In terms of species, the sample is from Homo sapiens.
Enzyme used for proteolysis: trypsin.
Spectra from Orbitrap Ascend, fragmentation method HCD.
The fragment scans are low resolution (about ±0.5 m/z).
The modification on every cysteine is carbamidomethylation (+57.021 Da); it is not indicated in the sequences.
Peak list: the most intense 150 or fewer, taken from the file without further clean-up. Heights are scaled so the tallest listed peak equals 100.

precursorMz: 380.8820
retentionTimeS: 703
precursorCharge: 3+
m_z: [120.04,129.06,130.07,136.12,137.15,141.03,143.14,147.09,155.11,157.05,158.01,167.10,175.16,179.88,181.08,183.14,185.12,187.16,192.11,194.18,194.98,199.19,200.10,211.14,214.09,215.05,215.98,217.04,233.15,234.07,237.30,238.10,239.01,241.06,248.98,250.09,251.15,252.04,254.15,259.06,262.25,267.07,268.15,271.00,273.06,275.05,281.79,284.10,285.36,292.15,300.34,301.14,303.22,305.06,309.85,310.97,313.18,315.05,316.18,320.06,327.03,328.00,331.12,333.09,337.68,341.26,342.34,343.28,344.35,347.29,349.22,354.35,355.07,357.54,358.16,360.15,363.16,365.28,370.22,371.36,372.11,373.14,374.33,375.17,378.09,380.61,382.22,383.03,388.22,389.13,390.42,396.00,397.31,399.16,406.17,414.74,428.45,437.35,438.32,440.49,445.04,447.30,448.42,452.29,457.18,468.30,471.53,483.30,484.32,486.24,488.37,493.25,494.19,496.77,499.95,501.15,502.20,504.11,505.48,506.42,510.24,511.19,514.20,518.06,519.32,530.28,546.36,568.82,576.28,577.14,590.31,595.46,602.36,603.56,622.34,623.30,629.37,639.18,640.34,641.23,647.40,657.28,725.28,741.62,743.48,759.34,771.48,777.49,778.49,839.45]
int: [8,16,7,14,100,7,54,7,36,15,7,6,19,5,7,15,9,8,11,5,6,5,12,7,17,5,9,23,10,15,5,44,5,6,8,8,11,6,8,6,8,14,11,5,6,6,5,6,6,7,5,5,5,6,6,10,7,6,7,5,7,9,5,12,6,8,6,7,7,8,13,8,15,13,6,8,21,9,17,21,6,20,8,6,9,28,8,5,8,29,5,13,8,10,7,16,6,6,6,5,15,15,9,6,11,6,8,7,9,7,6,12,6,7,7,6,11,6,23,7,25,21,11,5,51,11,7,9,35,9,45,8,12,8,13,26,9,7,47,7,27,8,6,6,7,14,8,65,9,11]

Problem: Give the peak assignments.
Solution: 155.11 [y1], 640.34 [y5], 777.49 [y6], 389.13 [y6++], 457.18 [y7++], 514.20 [y8++], 759.34 [b6], 137.15 [y1-H2O], 200.10 [a2], 251.15 [b4++ or y2-NH3], 641.23 [y5 M+1], 778.49 [y6 M+1]

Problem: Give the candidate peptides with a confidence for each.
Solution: LNK(+8)HEENLK(+8) (99%)

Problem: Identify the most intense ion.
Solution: m/z 137.15 corresponds to y1-H2O, i.e. the last residue (K), charge 1+ after loss of water.